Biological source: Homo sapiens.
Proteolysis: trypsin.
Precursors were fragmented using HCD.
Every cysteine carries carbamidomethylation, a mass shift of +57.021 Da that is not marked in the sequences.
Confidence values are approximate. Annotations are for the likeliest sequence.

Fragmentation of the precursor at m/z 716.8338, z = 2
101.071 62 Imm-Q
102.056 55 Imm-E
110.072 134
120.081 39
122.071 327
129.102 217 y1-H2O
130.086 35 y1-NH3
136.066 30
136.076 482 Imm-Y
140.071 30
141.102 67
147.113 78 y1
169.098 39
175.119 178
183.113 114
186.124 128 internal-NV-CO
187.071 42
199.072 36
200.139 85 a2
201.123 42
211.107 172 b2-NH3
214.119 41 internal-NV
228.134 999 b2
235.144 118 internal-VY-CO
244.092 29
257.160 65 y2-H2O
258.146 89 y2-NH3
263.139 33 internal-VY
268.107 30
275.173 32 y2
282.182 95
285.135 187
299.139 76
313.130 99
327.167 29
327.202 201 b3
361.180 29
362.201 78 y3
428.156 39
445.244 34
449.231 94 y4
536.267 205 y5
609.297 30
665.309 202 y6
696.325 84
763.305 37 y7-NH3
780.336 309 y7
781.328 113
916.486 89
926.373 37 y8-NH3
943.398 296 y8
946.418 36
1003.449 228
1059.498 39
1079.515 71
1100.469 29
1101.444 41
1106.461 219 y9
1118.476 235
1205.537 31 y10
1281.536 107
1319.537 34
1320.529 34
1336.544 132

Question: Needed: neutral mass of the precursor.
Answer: It comes to 1431.653 Da, via (m/z − 1.00728) × 2.

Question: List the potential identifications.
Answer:
- INVYYN[+0.9840]ESSSQK (0.99)